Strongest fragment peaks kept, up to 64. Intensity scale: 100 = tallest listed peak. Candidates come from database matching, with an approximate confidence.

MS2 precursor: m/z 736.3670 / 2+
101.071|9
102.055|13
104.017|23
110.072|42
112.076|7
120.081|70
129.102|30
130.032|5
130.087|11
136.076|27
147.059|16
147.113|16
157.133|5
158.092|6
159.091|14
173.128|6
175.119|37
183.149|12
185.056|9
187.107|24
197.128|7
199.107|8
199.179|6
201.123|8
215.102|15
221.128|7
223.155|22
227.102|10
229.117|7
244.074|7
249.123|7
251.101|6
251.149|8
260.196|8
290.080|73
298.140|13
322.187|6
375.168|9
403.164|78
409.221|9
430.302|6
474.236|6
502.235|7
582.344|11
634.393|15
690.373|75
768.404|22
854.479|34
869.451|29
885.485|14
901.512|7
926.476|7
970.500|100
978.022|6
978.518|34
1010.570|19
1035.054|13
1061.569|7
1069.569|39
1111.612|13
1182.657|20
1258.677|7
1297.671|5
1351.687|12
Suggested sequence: C(pam)DLVTTGELFFR
Chance of being right: 0.90
Other candidates: -
Theoretical neutral mass: 1470.7177 Da | Explained intensity: 47% | Source protein: Glutamate receptor ionotropic, NMDA 1 (Grin1, P35438) | Protein positions: 744-755 | Protein's organism: Mus musculus | Observed mass: 1470.719 Da | Order taken from the database: G7-E8, L9-F10
Matched peaks: imm. E at 102.055, imm. F at 120.081, a1 at 147.059, y1-NH3 at 158.092, int. VT-CO at 173.128, y1 at 175.119, int. VT at 201.123, int. DL at 229.117, b2 at 290.080, y2 at 322.187, a3 at 375.168, b3 at 403.164, a4 at 474.236, b4 at 502.235, y4 at 582.344, y6 at 768.404, y7 at 869.451, y8 at 970.500, y9 at 1069.569, y10 at 1182.657, y11 at 1297.671

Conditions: Derived from Mus musculus. The protease used was trypsin.